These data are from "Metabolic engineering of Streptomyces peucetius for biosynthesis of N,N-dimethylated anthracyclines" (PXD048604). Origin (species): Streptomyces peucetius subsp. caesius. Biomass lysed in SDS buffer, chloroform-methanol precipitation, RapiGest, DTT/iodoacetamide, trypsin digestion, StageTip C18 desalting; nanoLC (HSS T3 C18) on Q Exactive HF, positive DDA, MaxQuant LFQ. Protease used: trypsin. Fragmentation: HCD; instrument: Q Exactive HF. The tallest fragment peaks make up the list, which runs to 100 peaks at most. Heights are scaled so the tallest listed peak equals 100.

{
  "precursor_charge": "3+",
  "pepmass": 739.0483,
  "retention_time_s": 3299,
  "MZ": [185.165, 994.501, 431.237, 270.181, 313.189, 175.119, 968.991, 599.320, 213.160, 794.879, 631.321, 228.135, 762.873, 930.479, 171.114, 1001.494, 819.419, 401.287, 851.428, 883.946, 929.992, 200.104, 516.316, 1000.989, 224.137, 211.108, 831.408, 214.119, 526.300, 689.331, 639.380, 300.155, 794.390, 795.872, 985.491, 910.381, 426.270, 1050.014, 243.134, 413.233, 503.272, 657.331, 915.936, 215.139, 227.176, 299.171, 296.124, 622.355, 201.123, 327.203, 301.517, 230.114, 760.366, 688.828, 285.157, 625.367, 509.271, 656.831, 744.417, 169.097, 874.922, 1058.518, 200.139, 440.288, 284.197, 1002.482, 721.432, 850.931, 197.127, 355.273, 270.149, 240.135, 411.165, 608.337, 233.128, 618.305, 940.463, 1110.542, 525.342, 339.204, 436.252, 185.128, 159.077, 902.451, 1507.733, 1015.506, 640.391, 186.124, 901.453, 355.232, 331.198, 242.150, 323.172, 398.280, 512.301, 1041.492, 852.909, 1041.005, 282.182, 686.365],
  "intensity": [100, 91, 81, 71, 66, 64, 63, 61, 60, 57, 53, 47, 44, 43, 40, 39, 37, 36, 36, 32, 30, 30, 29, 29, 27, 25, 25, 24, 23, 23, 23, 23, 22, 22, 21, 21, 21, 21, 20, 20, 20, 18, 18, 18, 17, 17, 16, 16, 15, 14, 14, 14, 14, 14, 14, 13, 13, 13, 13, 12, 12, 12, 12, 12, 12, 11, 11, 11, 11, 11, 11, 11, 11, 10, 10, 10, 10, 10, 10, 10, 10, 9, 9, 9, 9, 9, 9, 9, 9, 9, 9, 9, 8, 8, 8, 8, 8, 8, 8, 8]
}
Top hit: VQEGTLSERDVQELDDLIR (prob. 99%)
Calculated mass: 2214.1128 Da; Precursor mass error: +4.6 ppm; Explained intensity: 22%
Peak labels: 175.119 y1; 200.139 a2; 211.108 b2-NH3; 228.135 b2; 401.287 y3; 516.316 y4; 599.320 y10-H2O^2; 686.365 y11^2; 744.417 y6; 794.390 y13^2; 850.931 y14^2; 901.453 y15^2; 929.992 y16^2; 985.491 y17-H2O^2; 994.501 y17^2; 1050.014 y18-NH3^2; 1058.518 y18^2